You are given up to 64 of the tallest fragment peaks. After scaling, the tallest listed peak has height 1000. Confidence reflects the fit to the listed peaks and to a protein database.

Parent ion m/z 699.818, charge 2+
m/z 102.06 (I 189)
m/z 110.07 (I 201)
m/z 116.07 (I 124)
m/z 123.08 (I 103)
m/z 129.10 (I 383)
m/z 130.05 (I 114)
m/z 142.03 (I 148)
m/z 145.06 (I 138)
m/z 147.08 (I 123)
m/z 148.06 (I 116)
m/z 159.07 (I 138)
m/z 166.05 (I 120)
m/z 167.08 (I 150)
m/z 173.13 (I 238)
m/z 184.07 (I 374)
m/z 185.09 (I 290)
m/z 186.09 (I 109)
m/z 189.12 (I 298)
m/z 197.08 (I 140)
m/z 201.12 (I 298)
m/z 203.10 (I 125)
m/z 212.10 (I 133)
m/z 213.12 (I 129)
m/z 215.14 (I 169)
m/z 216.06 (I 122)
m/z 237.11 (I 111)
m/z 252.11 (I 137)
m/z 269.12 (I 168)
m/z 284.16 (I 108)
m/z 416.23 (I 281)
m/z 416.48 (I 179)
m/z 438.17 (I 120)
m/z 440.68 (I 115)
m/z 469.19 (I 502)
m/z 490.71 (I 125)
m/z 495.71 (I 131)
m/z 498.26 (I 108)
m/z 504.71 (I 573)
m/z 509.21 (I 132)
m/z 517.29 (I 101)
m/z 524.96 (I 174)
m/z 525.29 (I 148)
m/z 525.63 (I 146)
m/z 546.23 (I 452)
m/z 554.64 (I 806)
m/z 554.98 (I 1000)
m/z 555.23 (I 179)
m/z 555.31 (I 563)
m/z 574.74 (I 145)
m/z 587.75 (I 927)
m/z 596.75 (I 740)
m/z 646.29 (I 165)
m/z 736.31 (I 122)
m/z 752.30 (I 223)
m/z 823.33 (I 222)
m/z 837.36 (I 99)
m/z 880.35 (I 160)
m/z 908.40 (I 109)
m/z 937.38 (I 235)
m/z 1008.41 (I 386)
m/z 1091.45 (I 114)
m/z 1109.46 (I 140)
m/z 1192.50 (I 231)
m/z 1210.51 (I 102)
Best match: GGHGEAGGEAGGATTVA
Posterior probability: 99%
PTMs: none
Elemental formula: C55H87N19O24
Calculated mass: 1397.6171 Da
Explained intensity: 39%
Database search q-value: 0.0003
Protein's organism: Mus musculus
Annotation: 189.12: y2 +VA; 252.11: b3 +GGH; 438.17: b5 +GE; 509.21: b6 +A; 752.30: b9 +GGE; 823.33: b10 +A; 880.35: b11 +G; 440.68: b11++; 937.38: b12 +G; 469.19: b12++; 1008.41: b13 +A; 504.71: b13++; 1109.46: b14 +T; 555.23: b14++; 1210.51: b15 +T; 495.71: b13-H2O++; 1091.45: b14-H2O; 546.23: b14-H2O++; 1192.50: b15-H2O; 596.75: b15-H2O++; 646.29: b16-H2O++; 186.09: int(AGG); 102.06: imm E; 110.07: imm H

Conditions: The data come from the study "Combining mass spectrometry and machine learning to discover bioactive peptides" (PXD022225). The material is from Mus musculus. No protease was added before measurement. Which fragmentation method? HCD.